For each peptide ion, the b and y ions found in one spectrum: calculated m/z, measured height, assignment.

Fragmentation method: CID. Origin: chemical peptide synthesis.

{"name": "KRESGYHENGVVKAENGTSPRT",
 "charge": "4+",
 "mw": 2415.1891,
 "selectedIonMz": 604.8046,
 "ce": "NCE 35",
 "mz_array": [580.307,678.836,494.236,715.373,429.714,779.895,629.302,579.768,562.285,618.321,732.363,842.924,551.257,460.251,742.884,561.299,530.773,721.363,519.271,932.443,620.306,373.219,763.372,658.352,861.406,711.338,682.000,619.306,439.237,848.424,766.384,668.324,558.299,652.989,1060.538,778.402,452.893,361.185,431.207,858.422,987.464,714.351,600.299,329.826,495.592,639.313,354.184,520.266,501.278,1001.982,1101.507,276.167,281.153,477.251,1022.496,414.246,1159.607,241.126,928.456,958.466,1258.675,285.203,186.771,187.113],
 "intensity_array": [1.000,0.602,0.589,0.574,0.560,0.432,0.428,0.346,0.297,0.294,0.289,0.235,0.217,0.216,0.211,0.210,0.201,0.173,0.172,0.134,0.133,0.131,0.131,0.128,0.117,0.116,0.107,0.106,0.093,0.091,0.087,0.079,0.074,0.067,0.057,0.051,0.050,0.045,0.042,0.039,0.034,0.031,0.030,0.028,0.028,0.024,0.023,0.022,0.019,0.017,0.017,0.015,0.015,0.014,0.012,0.010,0.010,0.010,0.008,0.007,0.007,0.007,0.004,0.004],
 "ann": ["y(11)++","b(12)++","b(8)++","y(14)++","b(7)++","y(15)++","b(11)++","b(10)++","b(15)+++","y(6)","y(7)","b(15)++","b(9)++","y(4)","b(13)++","y(5)","y(10)++","b(6)","b(14)+++","y(9)","y(17)+++","y(3)","y(21)+++","y(13)++","y(8)","y(20)+++","b(19)+++","b(17)+++","y(13)+++","y(16)++","b(21)+++","y(19)+++","b(5)","b(18)+++","y(10)","b(14)++","b(12)+++","b(6)++","y(8)++","b(7)","b(8)","b(20)+++","b(16)+++","b(8)+++","b(13)+++","y(18)+++","y(10)+++","y(15)+++","b(4)","y(19)++","b(9)","y(2)","y(5)++","y(14)+++","b(19)++","b(3)","y(11)","b(6)+++","b(17)++","y(18)++","y(12)","b(2)","b(5)+++","y(3)++"]}

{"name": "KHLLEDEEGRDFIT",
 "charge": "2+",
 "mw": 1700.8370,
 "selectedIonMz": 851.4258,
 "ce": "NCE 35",
 "mz_array": [791.897,787.378,735.355,718.849,1436.690,1323.606,1081.480,966.453,1210.522,736.399,661.820,662.307,604.307,541.243,708.367,994.484,837.410,621.372,266.161,651.346,492.329,495.245,865.441,379.245,1573.749,1207.607,1322.634,1469.702,1051.505,419.209,380.218,1582.786,526.256,433.224],
 "intensity_array": [1.000,0.113,0.101,0.047,0.044,0.042,0.037,0.035,0.035,0.034,0.034,0.034,0.033,0.029,0.027,0.018,0.016,0.013,0.012,0.009,0.009,0.008,0.007,0.007,0.005,0.005,0.005,0.003,0.003,0.003,0.002,0.002,0.001,0.001],
 "ann": ["b(13)++","y(13)++","b(12)++","y(12)++","y(12)","y(11)","y(9)","y(8)","y(10)","b(6)","b(11)++","y(11)++","b(10)++","y(9)++","y(6)","b(8)","y(7)","b(5)","b(2)","y(5)","b(4)","y(4)","b(7)","b(3)","y(13)","b(10)","b(11)","b(12)","b(9)","y(7)++","y(3)","b(13)","b(9)++","b(7)++"]}

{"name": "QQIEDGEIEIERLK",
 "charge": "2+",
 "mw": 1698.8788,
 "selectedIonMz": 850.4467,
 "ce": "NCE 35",
 "mz_array": [1086.615,543.811,777.394,658.425,787.467,900.551,1201.642,416.298,786.417,545.341,722.388,1330.685,1443.769,601.325,614.278,665.846,1042.469,800.342,1029.594,913.426,720.852,1284.595,370.208,1155.553,1440.697,450.779,671.299,1553.781,499.251,260.197,257.124,1571.828,515.301],
 "intensity_array": [1.000,0.686,0.387,0.271,0.257,0.251,0.192,0.183,0.164,0.149,0.147,0.138,0.133,0.121,0.099,0.051,0.044,0.038,0.032,0.030,0.029,0.028,0.023,0.022,0.019,0.018,0.018,0.017,0.016,0.011,0.011,0.005,0.003],
 "ann": ["y(9)","y(9)++","b(13)++","y(5)","y(6)","y(7)","y(10)","y(3)","y(13)++","y(4)","y(12)++","y(11)","y(12)","y(10)++","b(5)","y(11)++","b(9)","b(7)","y(8)","b(8)","b(12)++","b(11)","b(3)","b(10)","b(12)","y(7)++","b(6)","b(13)","b(4)","y(2)","b(2)","y(13)","y(8)++"]}

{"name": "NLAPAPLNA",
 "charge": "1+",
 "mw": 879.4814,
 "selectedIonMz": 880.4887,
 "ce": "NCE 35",
 "mz_array": [582.325,414.235,653.362,677.398,791.441,467.261,564.314,485.272,396.224,766.446,299.171,317.182],
 "intensity_array": [1.000,0.393,0.225,0.078,0.067,0.024,0.022,0.017,0.014,0.013,0.013,0.003],
 "ann": ["y(6)","y(4)","y(7)","b(7)","b(8)","b(5)","b(6)","y(5)","b(4)","y(8)","b(3)","y(3)"]}

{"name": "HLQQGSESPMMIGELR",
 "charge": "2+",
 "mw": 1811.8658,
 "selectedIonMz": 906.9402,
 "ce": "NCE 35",
 "mz_array": [1562.730,946.485,1306.613,1033.517,1434.672,1339.613,474.267,780.363,1249.592,867.396,1162.559,1525.677,587.351,849.432,718.392,1226.529,1638.761,507.267,1675.814,1095.489,838.411,288.203,781.869,763.342,564.289,379.209,651.321,717.839,1396.635,417.246,613.768,653.810,548.248,670.310,625.299,517.262,964.448,434.201,473.746,251.150],
 "intensity_array": [1.000,0.741,0.726,0.682,0.504,0.378,0.318,0.260,0.253,0.251,0.219,0.183,0.165,0.152,0.151,0.144,0.117,0.103,0.101,0.096,0.095,0.094,0.078,0.061,0.059,0.055,0.054,0.047,0.032,0.029,0.023,0.020,0.012,0.012,0.012,0.009,0.007,0.006,0.006,0.001],
 "ann": ["y(14)","y(8)","y(12)","y(9)","y(13)","b(12)","y(4)","b(7)","y(11)","b(8)","y(10)","b(14)","y(5)","y(7)","y(6)","b(11)","b(15)","b(4)","y(15)","b(10)","y(15)++","y(2)","y(14)++","b(14)++","b(5)","b(3)","b(6)","y(13)++","b(13)","y(3)","b(11)++","y(12)++","b(10)++","b(12)++","y(11)++","y(9)++","b(9)","b(8)++","y(8)++","b(2)"]}

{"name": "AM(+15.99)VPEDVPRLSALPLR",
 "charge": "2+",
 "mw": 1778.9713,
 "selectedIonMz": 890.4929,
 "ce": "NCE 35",
 "mz_array": [561.361,1121.715,731.922,618.875,781.457,769.493,511.827,1605.867,1022.647,659.271,1395.730,385.256,656.409,855.392,758.339,498.340,698.369,1282.646,569.377,318.148,544.244,1124.577,1011.493,463.301,1236.742,925.594,1365.785,606.308,1462.838,506.250,1211.609,683.396,415.201,288.203,1492.783],
 "intensity_array": [1.000,0.201,0.189,0.187,0.135,0.129,0.100,0.095,0.087,0.072,0.062,0.060,0.059,0.056,0.056,0.037,0.036,0.033,0.032,0.032,0.030,0.030,0.029,0.022,0.022,0.022,0.013,0.010,0.010,0.009,0.008,0.006,0.006,0.005,0.004],
 "ann": ["y(10)++","y(10)","y(13)++","y(11)++","y(14)++","y(7)","y(9)++","b(15)","y(9)","b(6)","b(13)","y(3)","y(6)","b(8)","b(7)","y(4)","b(13)++","b(12)","y(5)","b(3)","b(5)","b(10)","b(9)","y(8)++","y(11)","y(8)","y(12)","b(11)++","y(13)","b(9)++","b(11)","y(12)++","b(4)","y(2)","b(14)"]}

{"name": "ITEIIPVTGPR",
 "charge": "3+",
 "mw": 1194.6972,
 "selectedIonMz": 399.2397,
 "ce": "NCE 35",
 "mz_array": [215.139,570.350,313.685,457.266,491.290,175.119,370.227,430.241,344.182,541.814,626.362,272.172,329.193,426.769,529.309,667.403,739.446,265.158,766.471],
 "intensity_array": [1.000,0.481,0.467,0.304,0.268,0.234,0.147,0.138,0.135,0.115,0.094,0.090,0.080,0.079,0.067,0.050,0.017,0.014,0.005],
 "ann": ["b(2)","b(5)","y(6)++","b(4)","y(9)++","y(1)","y(7)++","y(4)","b(3)","y(10)++","y(6)","y(2)","y(3)","y(8)++","y(5)","b(6)","y(7)","y(5)++","b(7)"]}

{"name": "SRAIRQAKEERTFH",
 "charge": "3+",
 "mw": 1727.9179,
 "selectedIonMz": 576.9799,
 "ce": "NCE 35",
 "mz_array": [743.400,520.802,456.280,689.337,560.294,292.685,585.323,818.379,707.881,356.714,428.262,663.373,244.140,584.363,946.474,392.233,404.193,1017.511,1145.570,303.145,783.458,345.172,473.741,509.259,280.651,315.178,409.693,712.421,911.553,1040.596,1169.639],
 "intensity_array": [1.000,0.943,0.662,0.519,0.506,0.294,0.189,0.183,0.178,0.158,0.151,0.149,0.101,0.091,0.082,0.077,0.071,0.068,0.056,0.054,0.049,0.048,0.039,0.036,0.035,0.018,0.017,0.017,0.011,0.007,0.005],
 "ann": ["y(12)++","b(9)++","b(8)++","y(5)","y(4)","b(5)++","b(10)++","y(6)","y(11)++","b(6)++","b(4)","b(11)++","b(2)","b(5)","y(7)","b(7)++","y(3)","y(8)","y(9)","y(2)","b(7)","y(5)++","y(7)++","y(8)++","y(4)++","b(3)","y(6)++","b(6)","b(8)","b(9)","b(10)"]}

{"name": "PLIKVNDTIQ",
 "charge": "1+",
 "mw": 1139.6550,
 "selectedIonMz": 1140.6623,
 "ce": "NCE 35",
 "mz_array": [994.593,780.461,881.509,817.441,551.392,665.434,452.323,930.525,689.346,324.228,1043.609,590.278,476.235,361.208],
 "intensity_array": [1.000,0.214,0.161,0.109,0.092,0.057,0.050,0.049,0.008,0.007,0.006,0.003,0.001,0.001],
 "ann": ["b(9)","b(7)","b(8)","y(7)","b(5)","b(6)","b(4)","y(8)","y(6)","b(3)","y(9)","y(5)","y(4)","y(3)"]}

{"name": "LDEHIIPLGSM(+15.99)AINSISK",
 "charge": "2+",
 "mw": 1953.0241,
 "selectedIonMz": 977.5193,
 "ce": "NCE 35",
 "mz_array": [1233.651,721.388,1346.735,608.304,863.464,495.220,1023.514,931.525,1459.819,703.871,798.943,904.467,1406.735,1720.894,548.304,1520.778,1136.598,879.460,804.409,966.492,1807.926,1075.578,434.261,732.425,818.441,860.951,661.388,1607.810,760.893,1293.651,647.329,347.229,730.413,988.546,358.161,512.261,920.977,1222.614,1596.878,568.803,617.329,673.871],
 "intensity_array": [1.000,0.493,0.299,0.270,0.096,0.069,0.062,0.054,0.053,0.041,0.040,0.035,0.034,0.030,0.027,0.023,0.015,0.014,0.014,0.012,0.012,0.012,0.010,0.009,0.009,0.008,0.007,0.007,0.006,0.006,0.005,0.005,0.004,0.003,0.003,0.003,0.003,0.003,0.002,0.002,0.001,0.001],
 "ann": ["y(12)","b(6)","y(13)","b(5)","y(16)++","b(4)","y(10)","b(8)","y(14)","b(13)++","y(15)++","b(17)++","b(13)","b(16)","y(5)","b(14)","y(11)","y(8)","b(15)++","y(9)","b(17)","b(10)","y(4)","y(7)","b(7)","b(16)++","y(6)","b(15)","b(14)++","b(12)","b(12)++","y(3)","y(14)++","b(9)","b(3)","y(10)++","y(17)++","b(11)","y(15)","y(11)++","y(12)++","y(13)++"]}

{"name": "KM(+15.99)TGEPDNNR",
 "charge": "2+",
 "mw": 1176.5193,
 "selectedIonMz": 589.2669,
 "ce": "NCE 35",
 "mz_array": [445.190,525.219,563.249,1003.415,403.205,801.349,902.396,775.329,401.178,175.119,889.372,1049.432,518.232,289.162,615.284,308.146,660.302,388.168,377.185,276.138,434.207,282.128],
 "intensity_array": [1.000,0.741,0.560,0.463,0.357,0.334,0.299,0.283,0.266,0.256,0.253,0.246,0.226,0.174,0.165,0.163,0.140,0.096,0.092,0.080,0.078,0.030],
 "ann": ["b(8)++","y(9)++","b(5)","b(9)","y(3)","y(7)","y(8)","b(7)","y(7)++","y(1)","b(8)","y(9)","y(4)","y(2)","y(5)","y(5)++","b(6)","b(7)++","b(3)","b(2)","b(4)","b(5)++"]}

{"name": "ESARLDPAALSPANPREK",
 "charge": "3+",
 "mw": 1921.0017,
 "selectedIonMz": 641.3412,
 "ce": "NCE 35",
 "mz_array": [811.442,556.291,911.458,406.225,625.846,898.474,456.233,449.741,840.421,672.331,512.775,529.309,1024.542,1111.574,506.283,714.389,577.320,888.455,896.987,683.360,853.471,1011.558,420.714,432.257,769.384,385.196,817.952,739.902,697.357,444.220,1082.595,322.180,276.155,1153.632,288.119,217.082,643.352,279.156,265.158,1279.664,1250.685],
 "intensity_array": [1.000,0.576,0.432,0.382,0.375,0.360,0.292,0.257,0.234,0.223,0.222,0.169,0.153,0.142,0.129,0.110,0.101,0.087,0.072,0.069,0.067,0.064,0.063,0.052,0.052,0.037,0.036,0.032,0.031,0.029,0.028,0.022,0.020,0.020,0.009,0.008,0.006,0.005,0.003,0.003,0.001],
 "ann": ["y(7)","b(11)++","b(9)","y(7)++","y(12)++","y(8)","b(9)++","y(8)++","b(8)","b(6)","b(10)++","y(4)","b(10)","b(11)","y(9)++","y(6)","y(11)++","b(17)++","y(17)++","y(13)++","y(16)++","y(9)","b(8)++","y(3)","b(7)","b(7)++","y(15)++","y(14)++","b(14)++","b(4)","y(10)","y(5)++","y(2)","y(11)","b(3)","b(2)","y(5)","b(5)++","y(4)++","b(13)","y(12)"]}

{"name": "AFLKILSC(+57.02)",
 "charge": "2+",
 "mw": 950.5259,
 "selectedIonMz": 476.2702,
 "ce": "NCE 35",
 "mz_array": [733.428,686.460,266.081,773.492,219.113,620.344,179.048,440.752,379.165,573.376,332.197,460.292,367.217,492.249,287.192,387.250,880.496],
 "intensity_array": [1.000,0.889,0.499,0.446,0.429,0.363,0.222,0.166,0.164,0.136,0.131,0.088,0.063,0.063,0.054,0.027,0.010],
 "ann": ["y(6)","b(6)","y(2)","b(7)","b(2)","y(5)","y(1)","y(7)++","y(3)","b(5)","b(3)","b(4)","y(6)++","y(4)","b(5)++","b(7)++","y(7)"]}